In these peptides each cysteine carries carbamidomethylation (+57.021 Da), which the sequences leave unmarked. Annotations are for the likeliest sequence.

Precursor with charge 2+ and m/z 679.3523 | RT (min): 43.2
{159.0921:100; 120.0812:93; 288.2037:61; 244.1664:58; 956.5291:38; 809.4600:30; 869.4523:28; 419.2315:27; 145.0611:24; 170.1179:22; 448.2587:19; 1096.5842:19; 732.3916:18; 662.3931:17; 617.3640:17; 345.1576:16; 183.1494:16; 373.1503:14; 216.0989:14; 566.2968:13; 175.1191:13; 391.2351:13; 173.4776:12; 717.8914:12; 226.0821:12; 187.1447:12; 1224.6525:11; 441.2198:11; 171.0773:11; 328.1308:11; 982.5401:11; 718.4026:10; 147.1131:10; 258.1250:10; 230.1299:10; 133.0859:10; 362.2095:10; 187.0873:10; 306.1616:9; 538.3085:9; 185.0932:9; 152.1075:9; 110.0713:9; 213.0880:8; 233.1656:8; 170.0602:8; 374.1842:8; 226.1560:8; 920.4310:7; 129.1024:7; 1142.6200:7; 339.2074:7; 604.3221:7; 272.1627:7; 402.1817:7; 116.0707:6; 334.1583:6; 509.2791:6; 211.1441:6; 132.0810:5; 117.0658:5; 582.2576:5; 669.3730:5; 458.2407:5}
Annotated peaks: 147.1131 [y1 +K]; 244.1664 [y2 +P]; 391.2351 [y3 +F]; 448.2587 [y4 +G]; 662.3931 [y5 +K[hydroxyisobutyryl]]; 809.4600 [y6 +F]; 956.5291 [y7 +F]; 1142.6200 [y8 +W]; 145.0611 [b2 +SG]; 216.0989 [b3 +A]; 402.1817 [b4 +W]; 129.1024 [y1-H2O]; 226.1560 [y2-H2O]; 117.0658 [a2]; 374.1842 [a4]; 230.1299 [internal AW-CO]; 258.1250 [internal AW]; 272.1627 [internal K[hydroxyisobutyryl]G]; 306.1616 [internal WF-CO]; 334.1583 [internal WF]; 362.2095 [internal FK[hydroxyisobutyryl]]; 419.2315 [internal FK[hydroxyisobutyryl]G]; 509.2791 [internal FFK[hydroxyisobutyryl]]; 566.2968 [internal FFK[hydroxyisobutyryl]G]; 120.0812 [immonium F]; 159.0921 [immonium W]
Suggested sequence: SGAWFFK[hydroxyisobutyryl]GFPK (0.90)
Chemical formula: C69H92N14O15 | Share of listed intensity explained: 54% | Cleavages seen: 9 of 10 | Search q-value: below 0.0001 | Protein match: Rabphilin-3A (Rph3a, P47708) | Observed mass: 1356.690 Da

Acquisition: Source species: Mus musculus. Protein cleavage by trypsin. Fragmentation: HCD; instrument: Q Exactive Plus.